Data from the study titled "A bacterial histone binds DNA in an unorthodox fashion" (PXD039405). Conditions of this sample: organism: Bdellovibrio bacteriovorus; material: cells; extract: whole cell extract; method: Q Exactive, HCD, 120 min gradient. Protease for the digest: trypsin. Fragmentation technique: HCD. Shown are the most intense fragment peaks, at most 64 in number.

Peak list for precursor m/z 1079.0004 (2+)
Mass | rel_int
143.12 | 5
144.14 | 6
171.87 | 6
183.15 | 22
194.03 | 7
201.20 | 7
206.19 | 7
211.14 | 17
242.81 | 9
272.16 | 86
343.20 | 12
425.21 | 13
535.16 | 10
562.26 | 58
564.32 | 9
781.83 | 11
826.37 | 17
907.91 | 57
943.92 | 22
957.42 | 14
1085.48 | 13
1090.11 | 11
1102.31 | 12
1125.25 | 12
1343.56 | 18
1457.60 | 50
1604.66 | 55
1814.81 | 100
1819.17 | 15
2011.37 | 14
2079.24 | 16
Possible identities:
1. TGIAPLFNEEQMTYHYDK [0.99]
Precursor mass error: -1.0 ppm; Matched intensity: 75%; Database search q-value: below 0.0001; Source protein: Superoxide dismutase (B9G79_01500, A0A1Z3N4C7); Organism: Bdellovibrio bacteriovorus; Order taken from the database: T1-I3, P5-L6, T13-Y14, Y16-K18
Peak assignments: 1814.81 = y14, 272.16 = b3, 562.26 = y4, 907.91 = y14²⁺, 1604.66 = y12, 1457.60 = y11, 183.15 = internal PL-CO, 1343.56 = y10, 826.37 = y6, 211.14 = internal PL, 957.42 = y7, 425.21 = y3, 1085.48 = y8, 343.20 = b4